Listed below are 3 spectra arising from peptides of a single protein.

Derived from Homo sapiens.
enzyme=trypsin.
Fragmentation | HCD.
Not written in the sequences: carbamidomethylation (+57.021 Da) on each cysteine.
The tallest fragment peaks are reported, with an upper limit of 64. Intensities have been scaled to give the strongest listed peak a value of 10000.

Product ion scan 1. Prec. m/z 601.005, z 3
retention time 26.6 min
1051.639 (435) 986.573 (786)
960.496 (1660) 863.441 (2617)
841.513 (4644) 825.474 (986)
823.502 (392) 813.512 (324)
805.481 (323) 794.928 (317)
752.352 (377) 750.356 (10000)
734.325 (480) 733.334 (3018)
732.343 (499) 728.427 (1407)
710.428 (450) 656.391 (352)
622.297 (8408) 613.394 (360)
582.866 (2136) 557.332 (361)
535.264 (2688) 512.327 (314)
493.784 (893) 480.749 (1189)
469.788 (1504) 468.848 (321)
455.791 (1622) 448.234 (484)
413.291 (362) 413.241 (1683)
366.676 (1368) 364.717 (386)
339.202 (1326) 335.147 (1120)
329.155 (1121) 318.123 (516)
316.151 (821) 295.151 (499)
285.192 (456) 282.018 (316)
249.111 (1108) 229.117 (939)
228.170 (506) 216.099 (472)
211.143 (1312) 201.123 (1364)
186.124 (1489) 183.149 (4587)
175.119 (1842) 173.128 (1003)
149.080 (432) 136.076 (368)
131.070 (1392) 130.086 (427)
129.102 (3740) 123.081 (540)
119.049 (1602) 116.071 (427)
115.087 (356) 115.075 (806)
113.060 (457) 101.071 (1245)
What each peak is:
175.119	y(1)
335.147	y(2)
448.234	y(3)
535.264	y(4)
622.297	y(5)
750.356	y(6)
863.441	y(7)
960.496	y(8)
480.749	y(8)^2
186.124	b(2)
285.192	b(3)
413.291	b(4)
613.394	b(6)
728.427	b(7)
364.717	b(7)^2
841.513	b(8)
469.788	b(9)^2
1051.639	b(10)
318.123	y(2)-17
732.343	y(6)-18
733.334	y(6)-17
366.676	y(6)-18^2
710.428	b(7)-18
823.502	b(8)-18
173.128	internal-SI-28
183.149	internal-LP-28
201.123	internal-SI
211.143	internal-LP
216.099	internal-QS
228.170	internal-KV
229.117	internal-ID
316.151	internal-SID
339.202	internal-PIQ
101.071	imm. Q
Ranked matches:
  GKVKSIDLPIQSSLCR 0.99

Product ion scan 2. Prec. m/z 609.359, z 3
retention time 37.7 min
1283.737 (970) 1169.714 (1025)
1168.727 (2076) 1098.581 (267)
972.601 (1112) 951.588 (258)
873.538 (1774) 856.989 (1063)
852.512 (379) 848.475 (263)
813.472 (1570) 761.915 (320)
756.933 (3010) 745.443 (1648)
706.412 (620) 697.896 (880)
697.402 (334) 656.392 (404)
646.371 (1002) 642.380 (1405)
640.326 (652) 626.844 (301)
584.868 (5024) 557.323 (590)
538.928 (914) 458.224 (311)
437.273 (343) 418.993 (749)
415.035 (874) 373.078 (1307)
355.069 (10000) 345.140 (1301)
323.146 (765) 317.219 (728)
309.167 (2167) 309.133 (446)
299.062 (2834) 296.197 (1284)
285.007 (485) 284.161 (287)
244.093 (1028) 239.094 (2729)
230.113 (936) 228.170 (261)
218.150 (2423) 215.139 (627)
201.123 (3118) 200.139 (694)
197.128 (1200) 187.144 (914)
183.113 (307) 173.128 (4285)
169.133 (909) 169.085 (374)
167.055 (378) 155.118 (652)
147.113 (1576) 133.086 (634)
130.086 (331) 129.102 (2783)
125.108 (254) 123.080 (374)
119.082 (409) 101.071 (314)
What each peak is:
147.113	y(1)
218.150	y(2)
317.219	y(3)
646.371	y(6)
745.443	y(7)
873.538	y(8)
437.273	y(8)^2
972.601	y(9)
1168.727	y(11)
584.868	y(11)^2
1283.737	y(12)
642.380	y(12)^2
706.412	y(13)^2
756.933	y(14)^2
813.472	y(15)^2
856.989	y(16)^2
201.123	b(2)
129.102	y(1)-18
130.086	y(1)-17
200.139	y(2)-18
697.402	y(13)-18^2
697.896	y(13)-17^2
848.475	y(16)-17^2
183.113	b(2)-18
296.197	b(3)-18
640.326	b(6)-18
173.128	a(2)
169.133	internal-PV-28
187.144	internal-LT-28
197.128	internal-PV
215.139	internal-LT
228.170	internal-VK
230.113	internal-TQ
244.093	internal-QD
345.140	internal-TQD
458.224	internal-LTQD
101.071	imm. Q
Ranked matches:
  LSLTQDPVVKVSEIVAK 0.99

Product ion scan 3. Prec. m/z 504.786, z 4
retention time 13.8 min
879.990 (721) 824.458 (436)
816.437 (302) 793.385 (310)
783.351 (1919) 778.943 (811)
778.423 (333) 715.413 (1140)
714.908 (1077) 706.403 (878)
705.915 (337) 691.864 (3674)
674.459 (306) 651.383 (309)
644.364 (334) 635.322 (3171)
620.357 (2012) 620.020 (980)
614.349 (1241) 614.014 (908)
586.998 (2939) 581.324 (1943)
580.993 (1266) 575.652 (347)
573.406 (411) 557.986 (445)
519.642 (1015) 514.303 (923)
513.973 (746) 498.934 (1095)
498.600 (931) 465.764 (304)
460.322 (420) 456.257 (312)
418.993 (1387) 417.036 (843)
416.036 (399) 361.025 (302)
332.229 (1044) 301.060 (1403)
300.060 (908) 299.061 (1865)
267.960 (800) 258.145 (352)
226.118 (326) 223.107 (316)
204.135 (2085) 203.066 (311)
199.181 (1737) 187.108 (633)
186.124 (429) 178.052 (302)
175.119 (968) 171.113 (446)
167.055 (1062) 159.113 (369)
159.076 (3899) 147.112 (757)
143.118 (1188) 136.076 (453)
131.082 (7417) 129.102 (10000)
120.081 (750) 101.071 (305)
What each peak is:
147.112	y(1)
204.135	y(2)
332.229	y(3)
460.322	y(4)
573.406	y(5)
674.459	y(6)
714.908	y(12)^2
519.642	y(13)^3
557.986	y(14)^3
879.990	y(15)^2
586.998	y(15)^3
620.020	y(16)^3
159.076	b(2)
258.145	b(3)
129.102	y(1)-18
186.124	y(2)-18
187.108	y(2)-17
705.915	y(12)-18^2
706.403	y(12)-17^2
131.082	a(2)
101.071	imm. Q
620.357	y(16)^3 13C
715.413	y(12)^2 13C
Ranked matches:
  SAVSDKQDRLNQTLKKGK 0.99

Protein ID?
Heat shock 70 kDa protein 4L (HSPA4L, O95757).

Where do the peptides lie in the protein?
SAVSDKQDRLNQTLKKGK (559-576), GKVKSIDLPIQSSLCR (575-590), LSLTQDPVVKVSEIVAK (758-774).

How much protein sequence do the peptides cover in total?
49 of 839 residues, which is 6%.